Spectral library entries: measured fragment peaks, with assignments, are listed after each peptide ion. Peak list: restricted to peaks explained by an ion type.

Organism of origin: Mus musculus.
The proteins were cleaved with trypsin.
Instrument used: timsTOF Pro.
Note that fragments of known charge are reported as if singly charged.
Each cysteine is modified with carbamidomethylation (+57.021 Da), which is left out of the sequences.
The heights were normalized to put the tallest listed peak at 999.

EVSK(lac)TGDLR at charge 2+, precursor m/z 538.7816
229.116 <50> [b2]
288.202 <53> [y2]
298.138 <19> [b3-H2O]
415.720 <26> [y7-H2O++]
460.250 <223> [y4]
474.261 <29> [y8++]
488.267 <15> [a4]
498.253 <113> [b4-H2O]
516.264 <56> [b4]
543.283 <24> [y5-H2O]
561.298 <585> [y5]
599.300 <87> [b5-H2O]
617.309 <52> [b5]
674.330 <18> [b6]
761.409 <75> [y6]
771.344 <37> [b7-H2O]
789.361 <25> [b7]
848.445 <744> [y7]
1076.556 <999> [precursor]
Estimated confidence: 0.90